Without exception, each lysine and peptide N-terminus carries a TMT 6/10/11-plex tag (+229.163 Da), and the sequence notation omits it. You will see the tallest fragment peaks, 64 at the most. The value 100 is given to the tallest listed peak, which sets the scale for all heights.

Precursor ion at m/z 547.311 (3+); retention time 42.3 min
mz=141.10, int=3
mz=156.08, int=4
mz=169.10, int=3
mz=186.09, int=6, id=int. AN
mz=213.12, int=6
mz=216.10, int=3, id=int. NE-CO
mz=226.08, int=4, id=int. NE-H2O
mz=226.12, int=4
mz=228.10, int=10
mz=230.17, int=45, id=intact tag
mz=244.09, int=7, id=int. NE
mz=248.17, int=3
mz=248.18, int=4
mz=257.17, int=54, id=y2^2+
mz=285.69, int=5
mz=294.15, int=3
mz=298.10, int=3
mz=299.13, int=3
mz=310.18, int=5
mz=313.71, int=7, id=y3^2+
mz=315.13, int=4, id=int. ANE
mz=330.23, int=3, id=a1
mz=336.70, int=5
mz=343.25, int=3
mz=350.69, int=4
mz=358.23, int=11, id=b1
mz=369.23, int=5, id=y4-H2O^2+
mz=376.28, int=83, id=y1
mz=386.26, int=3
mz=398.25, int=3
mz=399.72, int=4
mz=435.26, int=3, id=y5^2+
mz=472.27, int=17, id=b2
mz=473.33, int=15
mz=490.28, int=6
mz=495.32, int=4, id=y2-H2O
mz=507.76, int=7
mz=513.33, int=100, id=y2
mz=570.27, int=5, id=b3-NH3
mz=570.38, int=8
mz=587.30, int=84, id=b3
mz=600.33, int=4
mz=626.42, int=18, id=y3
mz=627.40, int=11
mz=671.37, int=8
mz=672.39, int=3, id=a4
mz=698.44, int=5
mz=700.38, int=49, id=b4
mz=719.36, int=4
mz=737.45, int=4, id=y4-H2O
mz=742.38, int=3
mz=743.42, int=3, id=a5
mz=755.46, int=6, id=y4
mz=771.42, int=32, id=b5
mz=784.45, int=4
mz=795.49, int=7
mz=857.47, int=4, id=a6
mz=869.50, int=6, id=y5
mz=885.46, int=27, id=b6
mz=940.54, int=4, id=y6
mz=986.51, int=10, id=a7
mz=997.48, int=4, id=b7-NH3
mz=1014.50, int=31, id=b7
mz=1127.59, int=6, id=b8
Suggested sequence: QNDLANEIHK - 0.99
Cleavages seen: 9 of 9
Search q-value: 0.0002
Neutral mass: 1638.911 Da

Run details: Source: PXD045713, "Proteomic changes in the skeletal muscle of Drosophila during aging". The sample material stems from Drosophila melanogaster. Conditions of this sample: run type: fraction series; strain: w1118; material: thorax (skeletal muscle), male; mixed conditions: age 1 week and 8 weeks; fraction: 9. The proteins underwent trypsin digestion. Data were collected with HCD fragmentation on Orbitrap Fusion.